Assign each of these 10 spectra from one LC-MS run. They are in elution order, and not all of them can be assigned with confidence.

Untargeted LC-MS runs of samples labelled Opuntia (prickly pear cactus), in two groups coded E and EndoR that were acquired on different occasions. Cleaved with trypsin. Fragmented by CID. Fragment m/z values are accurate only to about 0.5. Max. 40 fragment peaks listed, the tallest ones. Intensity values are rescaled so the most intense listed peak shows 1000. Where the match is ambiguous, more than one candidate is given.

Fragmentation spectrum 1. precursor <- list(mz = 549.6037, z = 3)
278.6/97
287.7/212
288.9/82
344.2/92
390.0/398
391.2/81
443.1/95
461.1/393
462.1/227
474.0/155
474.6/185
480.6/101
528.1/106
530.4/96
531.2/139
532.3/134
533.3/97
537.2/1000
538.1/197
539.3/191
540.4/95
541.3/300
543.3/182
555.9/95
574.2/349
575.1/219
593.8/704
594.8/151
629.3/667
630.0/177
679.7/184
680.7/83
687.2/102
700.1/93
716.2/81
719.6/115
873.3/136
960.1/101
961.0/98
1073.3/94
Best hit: THAC(cam)TEPYIIATNR (90%)
Molecular formula: C70H111N21O23S | Calculated mass: 1645.7882 Da | Share of listed intensity explained: 60%
Assignments:
y5++: 287.7
y6++: 344.2
y3: 390.0
y4-H2O: 443.1
y4: 461.1
y8++: 474.6
b8++: 480.6
b9-H2O++: 528.1
b9++: 537.2
y5: 574.2
b10++: 593.8
b11++: 629.3
b12++: 679.7
y6: 687.2
b6: 700.1
b8: 960.1
b9: 1073.3

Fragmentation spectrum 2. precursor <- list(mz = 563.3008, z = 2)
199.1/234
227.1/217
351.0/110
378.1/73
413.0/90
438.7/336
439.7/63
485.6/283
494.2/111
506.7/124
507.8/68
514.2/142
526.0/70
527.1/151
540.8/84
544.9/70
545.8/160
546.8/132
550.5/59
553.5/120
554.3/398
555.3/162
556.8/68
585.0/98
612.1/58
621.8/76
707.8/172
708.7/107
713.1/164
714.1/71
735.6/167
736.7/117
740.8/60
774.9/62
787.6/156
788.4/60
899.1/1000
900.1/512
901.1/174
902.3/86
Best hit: LLGEQAYFGK (99%)
Molecular formula: C53H80N12O15 | Calculated mass: 1124.5866 Da | Share of listed intensity explained: 50%
Assignments:
a2: 199.1
b2: 227.1
y3: 351.0
b4: 413.0
y9++: 506.7
y4: 514.2
precursor-H2O++: 554.3
y5: 585.0
b6: 612.1
y6: 713.1
y6 isotope: 714.1
y8: 899.1
y8 isotope: 900.1

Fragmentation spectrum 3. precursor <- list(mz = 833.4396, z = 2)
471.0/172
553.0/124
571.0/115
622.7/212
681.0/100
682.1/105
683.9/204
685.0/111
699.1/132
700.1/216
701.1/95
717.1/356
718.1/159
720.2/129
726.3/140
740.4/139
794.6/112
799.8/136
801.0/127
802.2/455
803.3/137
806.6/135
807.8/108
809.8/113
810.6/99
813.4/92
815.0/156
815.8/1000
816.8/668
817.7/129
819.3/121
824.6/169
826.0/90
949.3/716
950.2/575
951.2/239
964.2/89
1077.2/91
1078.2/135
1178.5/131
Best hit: SVITSTQPSFTELAGK (90%)
Molecular formula: C73H120N18O26 | Calculated mass: 1664.8621 Da | Share of listed intensity explained: 28%
Assignments:
b6-H2O: 571.0
y13++: 683.9
b7-H2O: 699.1
b7-NH3: 700.1
b7-NH3 isotope: 701.1
b7: 717.1
b7 isotope: 718.1
y14++: 740.4
y9: 949.3
y10: 1077.2
y11: 1178.5

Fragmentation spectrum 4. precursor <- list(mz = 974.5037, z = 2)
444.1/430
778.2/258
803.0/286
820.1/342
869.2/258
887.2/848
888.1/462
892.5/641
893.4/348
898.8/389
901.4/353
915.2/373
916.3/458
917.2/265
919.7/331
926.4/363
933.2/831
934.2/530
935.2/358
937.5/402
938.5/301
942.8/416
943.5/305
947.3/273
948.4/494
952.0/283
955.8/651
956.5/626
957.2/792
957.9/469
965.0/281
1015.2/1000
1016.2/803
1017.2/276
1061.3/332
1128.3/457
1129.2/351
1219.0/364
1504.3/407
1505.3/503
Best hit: LAVSNATYIKPWC(cam)PTVQ (60%)
Assignments:
y4: 444.1
b8-NH3: 803.0
b8: 820.1
y7-H2O: 869.2
y7: 887.2
y7 isotope: 888.1
b16++: 901.4
b9-H2O: 915.2
b9: 933.2
b9 isotope: 934.2
y8: 1015.2
y8 isotope: 1016.2
b10: 1061.3
y9: 1128.3
y9 isotope: 1129.2

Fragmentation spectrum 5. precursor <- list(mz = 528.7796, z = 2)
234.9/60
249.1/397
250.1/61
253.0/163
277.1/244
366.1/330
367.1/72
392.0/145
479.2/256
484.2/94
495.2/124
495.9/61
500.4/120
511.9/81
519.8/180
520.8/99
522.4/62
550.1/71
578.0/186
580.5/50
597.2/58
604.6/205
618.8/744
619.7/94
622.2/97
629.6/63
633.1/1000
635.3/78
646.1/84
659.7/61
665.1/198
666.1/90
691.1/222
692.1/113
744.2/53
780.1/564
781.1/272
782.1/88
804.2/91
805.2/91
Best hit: YLDWILPH (99%)
Molecular formula: C53H73N11O12 | Calculated mass: 1055.5440 Da | Share of listed intensity explained: 51%
Assignments:
y2-H2O: 234.9
a2: 249.1
y2: 253.0
b2: 277.1
y3: 366.1
y3 isotope: 367.1
b3: 392.0
y4: 479.2
precursor-H2O++: 519.8
a4: 550.1
b4: 578.0
y5: 665.1
y5 isotope: 666.1
b5: 691.1
b5 isotope: 692.1
y6: 780.1
y6 isotope: 781.1
b6: 804.2

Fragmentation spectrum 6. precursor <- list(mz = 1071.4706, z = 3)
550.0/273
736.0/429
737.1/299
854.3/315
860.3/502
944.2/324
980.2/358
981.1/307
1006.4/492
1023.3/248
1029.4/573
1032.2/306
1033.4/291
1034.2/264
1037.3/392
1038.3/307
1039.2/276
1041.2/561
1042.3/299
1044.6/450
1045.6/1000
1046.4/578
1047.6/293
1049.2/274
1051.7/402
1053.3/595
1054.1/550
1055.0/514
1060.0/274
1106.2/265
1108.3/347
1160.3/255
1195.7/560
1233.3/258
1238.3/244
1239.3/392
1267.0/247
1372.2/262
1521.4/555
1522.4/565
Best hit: DPTQQTAIDNFMVQELDGTQN(deam)EWGWC(cam)K (40%)
Assignments:
y4: 550.0
y5: 736.0
b15++: 860.3
y7: 980.2
b19++: 1053.3
y8: 1108.3
b22++: 1239.3

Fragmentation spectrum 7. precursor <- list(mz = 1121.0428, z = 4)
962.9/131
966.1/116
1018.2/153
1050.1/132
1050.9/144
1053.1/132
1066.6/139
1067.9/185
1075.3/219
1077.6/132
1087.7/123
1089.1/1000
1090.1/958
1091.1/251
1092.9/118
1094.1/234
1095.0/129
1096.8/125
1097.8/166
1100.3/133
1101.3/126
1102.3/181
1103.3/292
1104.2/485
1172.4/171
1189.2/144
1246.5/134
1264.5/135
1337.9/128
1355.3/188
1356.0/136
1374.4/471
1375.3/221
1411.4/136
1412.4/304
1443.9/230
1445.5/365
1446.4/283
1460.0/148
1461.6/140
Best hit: NFGVTEFVNPNDHDKPIQQVIVDLTDGGVDYSFEC(cam)IGNVK at M+1 (90%)
Molecular formula: C198H299N51O66S | Calculated mass: 4479.1329 Da | Share of listed intensity explained: 25%
Assignments:
b30+++: 1089.1
b37+++: 1374.4
b25++: 1411.4
b38+++: 1412.4
b39+++: 1445.5

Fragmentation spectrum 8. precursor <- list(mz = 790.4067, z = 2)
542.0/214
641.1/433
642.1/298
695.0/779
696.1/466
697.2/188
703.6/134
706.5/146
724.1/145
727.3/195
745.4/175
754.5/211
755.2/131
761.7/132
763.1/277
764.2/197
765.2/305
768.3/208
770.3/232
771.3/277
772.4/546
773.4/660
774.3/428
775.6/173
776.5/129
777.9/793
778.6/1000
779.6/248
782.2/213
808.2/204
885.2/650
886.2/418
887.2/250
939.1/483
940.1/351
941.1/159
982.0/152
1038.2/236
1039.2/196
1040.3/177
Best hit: unidentified

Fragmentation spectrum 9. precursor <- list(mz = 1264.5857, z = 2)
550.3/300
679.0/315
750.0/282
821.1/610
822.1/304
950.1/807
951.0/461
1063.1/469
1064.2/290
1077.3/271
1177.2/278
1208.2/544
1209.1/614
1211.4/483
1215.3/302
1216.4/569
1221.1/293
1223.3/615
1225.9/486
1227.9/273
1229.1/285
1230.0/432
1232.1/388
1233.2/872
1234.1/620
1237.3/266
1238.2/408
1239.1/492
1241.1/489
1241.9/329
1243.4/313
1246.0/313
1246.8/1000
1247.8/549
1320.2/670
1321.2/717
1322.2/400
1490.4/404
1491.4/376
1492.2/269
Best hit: not identified

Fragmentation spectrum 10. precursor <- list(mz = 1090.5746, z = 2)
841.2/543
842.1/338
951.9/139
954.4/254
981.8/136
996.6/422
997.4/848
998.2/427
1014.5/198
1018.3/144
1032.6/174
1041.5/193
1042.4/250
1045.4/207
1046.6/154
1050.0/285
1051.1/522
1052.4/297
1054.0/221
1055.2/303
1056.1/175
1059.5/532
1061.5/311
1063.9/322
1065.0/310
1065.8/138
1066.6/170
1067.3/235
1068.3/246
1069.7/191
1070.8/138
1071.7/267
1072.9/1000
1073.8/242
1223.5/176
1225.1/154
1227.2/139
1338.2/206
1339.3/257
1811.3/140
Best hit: DAPGGPWQFVGLLPLFDPPR at M+1 (35%)
Assignments:
y7: 841.2
y7 isotope: 842.1
y8: 954.4
y18++: 997.4
y19++: 1032.6
b10: 1055.2
b10 isotope: 1056.1
y9: 1067.3
y11: 1223.5
b12: 1225.1
b13: 1338.2